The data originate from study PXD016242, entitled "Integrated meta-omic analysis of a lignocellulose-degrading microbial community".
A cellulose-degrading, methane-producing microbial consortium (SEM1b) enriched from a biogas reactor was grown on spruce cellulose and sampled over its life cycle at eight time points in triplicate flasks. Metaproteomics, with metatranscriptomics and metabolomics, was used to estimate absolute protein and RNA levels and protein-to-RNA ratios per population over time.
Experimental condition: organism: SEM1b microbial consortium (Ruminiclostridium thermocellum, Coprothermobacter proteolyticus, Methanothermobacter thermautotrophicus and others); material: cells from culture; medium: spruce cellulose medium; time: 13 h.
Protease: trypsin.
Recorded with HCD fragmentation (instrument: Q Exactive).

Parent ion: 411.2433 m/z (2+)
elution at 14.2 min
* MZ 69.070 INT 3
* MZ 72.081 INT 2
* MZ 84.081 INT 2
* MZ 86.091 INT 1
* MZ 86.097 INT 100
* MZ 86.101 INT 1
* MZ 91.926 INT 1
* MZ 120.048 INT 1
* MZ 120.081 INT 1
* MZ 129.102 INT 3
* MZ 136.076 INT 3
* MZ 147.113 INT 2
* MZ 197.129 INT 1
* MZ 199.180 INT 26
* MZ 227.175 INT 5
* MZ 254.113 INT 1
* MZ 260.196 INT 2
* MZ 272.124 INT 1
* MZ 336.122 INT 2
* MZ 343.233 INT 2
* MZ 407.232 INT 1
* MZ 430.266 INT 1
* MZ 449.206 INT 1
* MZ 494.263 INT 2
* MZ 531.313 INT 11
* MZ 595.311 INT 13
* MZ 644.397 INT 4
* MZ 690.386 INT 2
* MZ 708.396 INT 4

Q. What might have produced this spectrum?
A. ILTSM[Oxidation]LK (99%)

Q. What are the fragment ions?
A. imm K-NH3 (84.081) | imm L/I (86.097) | y1-H2O+ (129.102) | y1+ (147.113) | a2+ (199.180) | b2+ (227.175) | y2+ (260.196) | TSM[Oxidation] internal (336.122) | y3-CH4SO+ (343.233) | y3+ (407.232) | y4-CH4SO+ (430.266) | LTSM[Oxidation] internal (449.206) | y4+ (494.263) | y5-CH4SO+ (531.313) | y5+ (595.311) | y6-CH4SO+ (644.397) | y6-H2O+ (690.386) | y6+ (708.396)